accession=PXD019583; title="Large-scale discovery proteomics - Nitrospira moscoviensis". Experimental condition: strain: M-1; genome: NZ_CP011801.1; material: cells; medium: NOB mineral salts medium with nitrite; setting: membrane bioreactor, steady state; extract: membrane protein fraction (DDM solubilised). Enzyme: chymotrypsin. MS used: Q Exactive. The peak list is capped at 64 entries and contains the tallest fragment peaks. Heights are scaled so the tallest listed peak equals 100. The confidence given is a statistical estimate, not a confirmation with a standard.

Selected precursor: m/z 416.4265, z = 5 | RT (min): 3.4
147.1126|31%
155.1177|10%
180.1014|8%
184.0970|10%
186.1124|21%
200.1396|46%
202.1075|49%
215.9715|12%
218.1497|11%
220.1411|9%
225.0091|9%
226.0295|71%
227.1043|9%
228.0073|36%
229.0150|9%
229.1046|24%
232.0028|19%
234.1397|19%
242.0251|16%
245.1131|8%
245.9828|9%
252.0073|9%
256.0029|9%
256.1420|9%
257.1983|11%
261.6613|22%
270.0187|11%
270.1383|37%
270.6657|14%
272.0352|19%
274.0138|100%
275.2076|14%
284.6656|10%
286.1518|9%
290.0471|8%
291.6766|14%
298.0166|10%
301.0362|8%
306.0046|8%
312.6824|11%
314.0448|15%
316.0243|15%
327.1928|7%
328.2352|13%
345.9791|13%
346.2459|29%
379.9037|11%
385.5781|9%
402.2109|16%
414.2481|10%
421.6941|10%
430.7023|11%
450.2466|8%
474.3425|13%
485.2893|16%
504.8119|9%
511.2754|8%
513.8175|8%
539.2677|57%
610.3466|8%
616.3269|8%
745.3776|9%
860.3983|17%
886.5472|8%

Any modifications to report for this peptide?
Yes: oxidation on M8.

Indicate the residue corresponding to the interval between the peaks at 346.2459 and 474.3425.
The spacing comes out at 128.0966. That corresponds to lysine (K), residue mass 128.0950.

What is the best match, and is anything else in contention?
ERKAMEDM[Oxidation]RKGGGAAKAKK (firm, 99%)

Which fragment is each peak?
147.1126 (y1) | 234.1397 (b4-H2O++) | 257.1983 (y2-H2O) | 275.2076 (y2) | 286.1518 (b2) | 328.2352 (y3-H2O) | 346.2459 (y3) | 414.2481 (b3) | 421.6941 (b7-H2O++) | 430.7023 (b7++) | 474.3425 (y4) | 485.2893 (b4) | 616.3269 (b5) | 745.3776 (b6) | 860.3983 (b7)

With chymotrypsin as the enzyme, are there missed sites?
No missed cleavages.

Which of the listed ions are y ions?
y1, y2, y3 and y4.

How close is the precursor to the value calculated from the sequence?
m/z calculated: 416.4250. Resulting error: +3.7 ppm.